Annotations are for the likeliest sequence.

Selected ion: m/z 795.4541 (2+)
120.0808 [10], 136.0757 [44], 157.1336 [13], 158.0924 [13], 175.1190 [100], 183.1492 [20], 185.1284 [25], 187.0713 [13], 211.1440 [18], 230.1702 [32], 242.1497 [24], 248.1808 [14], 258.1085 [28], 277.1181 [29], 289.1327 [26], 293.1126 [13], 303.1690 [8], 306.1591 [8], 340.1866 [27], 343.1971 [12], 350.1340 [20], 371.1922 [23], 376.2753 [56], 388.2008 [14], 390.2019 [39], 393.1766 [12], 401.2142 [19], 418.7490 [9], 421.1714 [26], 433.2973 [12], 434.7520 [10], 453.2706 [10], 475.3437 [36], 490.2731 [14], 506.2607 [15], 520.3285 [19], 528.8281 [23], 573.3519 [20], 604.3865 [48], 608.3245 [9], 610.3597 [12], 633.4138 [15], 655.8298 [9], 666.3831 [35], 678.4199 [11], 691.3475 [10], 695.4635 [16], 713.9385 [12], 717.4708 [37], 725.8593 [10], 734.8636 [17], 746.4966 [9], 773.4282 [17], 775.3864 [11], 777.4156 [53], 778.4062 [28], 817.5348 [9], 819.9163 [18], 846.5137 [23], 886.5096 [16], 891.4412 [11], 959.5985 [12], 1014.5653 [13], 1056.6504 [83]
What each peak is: imm(Y) = 136.0757, a2 = 157.1336, b2 = 185.1284, tag ion = 230.1702, b3 = 242.1497, AGE internal = 258.1085, PLE internal = 340.1866, a4 = 343.1971, GEY internal = 350.1340, b4 = 371.1922, y1 = 376.2753, AGEY internal = 421.1714, PLEI internal = 453.2706, y2 = 475.3437, y7^2 = 528.8281, y3 = 604.3865, y8^2 = 610.3597, y4 = 717.4708, y5 = 846.5137, y6 = 959.5985, y7 = 1056.6504
Possible peptides: {"IAGEYPLEIEVK(+229.16)": 0.99}
Modifications: a TMT 6/10/11-plex tag on K12 | Calculated monoisotopic mass: 1588.8915 Da | Error: +1.3 ppm | Intensity explained: 44% | Bond coverage: 10 of 11 | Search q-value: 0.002 | Observed mass: 1588.894 Da | Stretches of unproven order: I1-A2

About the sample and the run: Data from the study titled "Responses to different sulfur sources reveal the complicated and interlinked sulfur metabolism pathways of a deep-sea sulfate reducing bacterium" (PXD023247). Species sampled: Oceanidesulfovibrio marinus. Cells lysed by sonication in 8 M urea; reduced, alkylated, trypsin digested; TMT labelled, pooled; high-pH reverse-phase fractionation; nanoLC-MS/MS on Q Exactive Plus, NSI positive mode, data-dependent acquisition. Recorded for this sample: run type: fraction series; strain: CS1; material: cells. Proteolytic enzyme: trypsin. Note that the data were acquired on Q Exactive Plus with HCD fragmentation.